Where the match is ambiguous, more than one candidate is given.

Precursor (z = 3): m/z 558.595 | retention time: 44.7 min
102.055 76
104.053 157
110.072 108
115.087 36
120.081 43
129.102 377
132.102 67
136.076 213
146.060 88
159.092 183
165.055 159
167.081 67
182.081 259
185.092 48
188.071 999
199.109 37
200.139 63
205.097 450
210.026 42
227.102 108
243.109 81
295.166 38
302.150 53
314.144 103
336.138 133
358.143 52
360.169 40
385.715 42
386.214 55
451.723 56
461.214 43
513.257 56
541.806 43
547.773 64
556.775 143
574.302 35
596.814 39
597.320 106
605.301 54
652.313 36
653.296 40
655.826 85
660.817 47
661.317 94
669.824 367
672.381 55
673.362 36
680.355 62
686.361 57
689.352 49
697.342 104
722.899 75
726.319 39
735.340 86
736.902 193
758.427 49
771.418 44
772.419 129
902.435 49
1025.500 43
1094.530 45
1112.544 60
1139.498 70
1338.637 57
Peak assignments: y1 +W at 205.097, y2 +M at 336.138, b2 +AK at 200.139, b6 at 686.361, b10 2+ at 513.257, b11 +S at 1112.544, b11 2+ at 556.775, b12 2+ +P at 605.301, b13 +E at 1338.637, b13 2+ at 669.824, b14 2+ +M at 735.340, b11-H2O at 1094.530, b11-H2O 2+ at 547.773, b13-H2O 2+ at 660.817, internal GAN at 243.109, internal PEM at 358.143, imm(E) at 102.055, imm(M) at 104.053, imm(W) at 159.092
Proposed sequence: AKDNTRPGANSPEMW [confident]
Formula: C70H108N22O24S
Backbone bonds with an ion: 7 of 14
Protein: ATP-dependent RNA helicase DDX1 (DDX1, Q92499)
Residues: 471-485
Species: Homo sapiens
Residues whose order the peaks leave open: A1-K2, D3-R6, P7-N10

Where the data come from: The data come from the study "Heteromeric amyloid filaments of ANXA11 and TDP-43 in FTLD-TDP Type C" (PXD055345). The specimen is from Homo sapiens. Peptides were generated by digestion with chymotrypsin. The instrument was Q Exactive Plus, and the fragmentation method was HCD.